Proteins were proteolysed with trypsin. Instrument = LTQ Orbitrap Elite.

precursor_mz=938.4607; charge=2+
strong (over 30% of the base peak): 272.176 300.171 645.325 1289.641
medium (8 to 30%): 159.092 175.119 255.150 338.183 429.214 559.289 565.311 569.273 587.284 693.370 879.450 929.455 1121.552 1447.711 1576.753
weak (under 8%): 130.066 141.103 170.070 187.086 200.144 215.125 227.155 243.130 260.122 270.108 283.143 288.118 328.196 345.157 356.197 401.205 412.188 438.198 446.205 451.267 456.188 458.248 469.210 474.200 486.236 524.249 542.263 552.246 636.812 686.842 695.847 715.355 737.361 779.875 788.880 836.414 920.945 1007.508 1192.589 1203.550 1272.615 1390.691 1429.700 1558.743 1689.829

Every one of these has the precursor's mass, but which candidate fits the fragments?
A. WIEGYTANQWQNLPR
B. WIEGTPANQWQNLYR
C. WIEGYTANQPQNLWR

WIEGTPANQWQNLYR (B).

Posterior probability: 99%
Matched peaks: 1289.641: y10, 272.176: a2, 300.171: b2, 645.325: y10++, 1576.753: y13, 1447.711: y12, 159.092: imm. W, 879.450: y6, 338.183: y2, 1121.552: y8, 429.214: b3, 693.370: y5, 569.273: b5-H2O, 565.311: y4, 929.455: prec-H2O++, 559.289: a5, 587.284: b5, 175.119: y1, 1007.508: y7, 283.143: int PAN, 288.118: int EGT, 1390.691: y11, 1192.589: y9, 636.812: y10-NH3++, 1272.615: y10-NH3, 1558.743: y13-H2O, 451.267: y3, 486.236: b4, 270.108: int EGT-H2O, 695.847: y11++, 401.205: int IEGT, 686.842: y11-H2O++, 715.355: y12-H2O++, 779.875: y13-H2O++, 788.880: y13++, 1429.700: y12-H2O, 1689.829: y14, 737.361: b7-H2O, 836.414: y14-H2O++